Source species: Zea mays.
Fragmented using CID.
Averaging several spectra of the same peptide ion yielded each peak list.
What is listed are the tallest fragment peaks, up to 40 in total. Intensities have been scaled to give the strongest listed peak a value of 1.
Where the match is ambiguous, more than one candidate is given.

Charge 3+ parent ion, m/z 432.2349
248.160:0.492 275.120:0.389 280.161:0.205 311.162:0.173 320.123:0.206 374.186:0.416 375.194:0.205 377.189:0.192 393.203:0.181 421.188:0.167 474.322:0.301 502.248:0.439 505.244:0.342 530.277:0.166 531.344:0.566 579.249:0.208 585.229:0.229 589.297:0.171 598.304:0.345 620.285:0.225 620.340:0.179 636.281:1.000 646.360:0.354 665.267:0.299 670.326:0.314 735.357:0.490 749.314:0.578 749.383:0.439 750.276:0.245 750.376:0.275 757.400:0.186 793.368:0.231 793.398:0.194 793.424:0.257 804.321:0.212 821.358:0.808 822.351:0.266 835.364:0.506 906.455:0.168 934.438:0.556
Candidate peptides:
1. VHHQFDGLITK [99%]
Monoisotopic mass: 1293.6830 Da | Intensity explained: 45%
Fragment ions: 248.160 (y2); 474.322 (y4); 531.344 (y5); 646.360 (y6); 793.424 (y7); 598.304 (y10(2+)); 374.186 (b3); 502.248 (b4); 821.358 (b7); 934.438 (b8); 589.297 (y10-18(2+)); 804.321 (b7-17); 793.368 (a7); 906.455 (a8); 320.123 (internal FDG); 375.194 (b3 iso1); 822.351 (b7 iso1)